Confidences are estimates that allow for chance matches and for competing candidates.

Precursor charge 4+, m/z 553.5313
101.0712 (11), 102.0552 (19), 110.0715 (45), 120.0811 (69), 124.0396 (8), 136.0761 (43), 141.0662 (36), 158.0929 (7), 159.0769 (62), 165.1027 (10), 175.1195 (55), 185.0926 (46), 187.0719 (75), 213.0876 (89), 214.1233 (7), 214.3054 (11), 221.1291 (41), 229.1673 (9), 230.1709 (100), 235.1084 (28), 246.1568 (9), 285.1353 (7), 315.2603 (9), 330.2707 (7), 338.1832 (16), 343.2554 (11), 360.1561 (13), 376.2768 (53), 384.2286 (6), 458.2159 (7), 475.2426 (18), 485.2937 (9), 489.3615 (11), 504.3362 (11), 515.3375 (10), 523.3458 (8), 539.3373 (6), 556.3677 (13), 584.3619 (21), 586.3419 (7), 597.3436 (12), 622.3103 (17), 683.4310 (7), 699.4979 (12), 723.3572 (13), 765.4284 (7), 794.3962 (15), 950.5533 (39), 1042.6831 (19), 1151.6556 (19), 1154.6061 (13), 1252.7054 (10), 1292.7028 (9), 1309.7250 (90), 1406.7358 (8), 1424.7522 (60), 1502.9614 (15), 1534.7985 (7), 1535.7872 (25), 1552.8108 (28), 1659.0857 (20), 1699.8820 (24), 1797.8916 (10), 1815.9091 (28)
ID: GELPDFQDGTK[TMT6plex]ATFHYR
Certainty: 99%
Alternative assignments: nothing close
Precursor error: +0.1 ppm; Intensity explained: 66%; Taxon: Homo sapiens; Stretches of unproven order: G1-E2, L3-D5
Fragment assignments: 101.0712: imm. Q, 102.0552: imm. E, 110.0715: imm. H, 120.0811: imm. F, 136.0761: imm. Y, 158.0929: y1-NH3, 159.0769: a2, 175.1195: y1, 185.0926: int PD-CO, 187.0719: b2, 213.0876: int PD, 230.1709: whole tag, 285.1353: int FH, 338.1832: y2, 360.1561: int PDF, 458.2159: y3-NH3, 475.2426: y3, 622.3103: y4, 723.3572: y5, 794.3962: y6, 1151.6556: y7, 1252.7054: y8, 1292.7028: y9-NH3, 1309.7250: y9, 1406.7358: y10-H2O, 1424.7522: y10, 1534.7985: y11-H2O, 1535.7872: y11-NH3, 1552.8108: y11, 1699.8820: y12, 1797.8916: y13-NH3

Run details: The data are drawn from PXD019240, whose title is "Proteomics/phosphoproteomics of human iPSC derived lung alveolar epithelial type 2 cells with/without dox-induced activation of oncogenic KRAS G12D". Organism: Homo sapiens. The sample: strain: iPSC line with NKX2-1 GFP and SFTPC tdTomato reporters; material: iPSC-derived alveolar epithelial type 2 cells; genotype: doxycycline-inducible KRAS G12D in AAVS1; extract: whole proteome; tmt mix: doxycycline vs vehicle. Digestion was done with trypsin. Note that the instrument was Q Exactive HF-X. Fragment peaks have been charge-reduced to 1+ wherever their charge could be determined.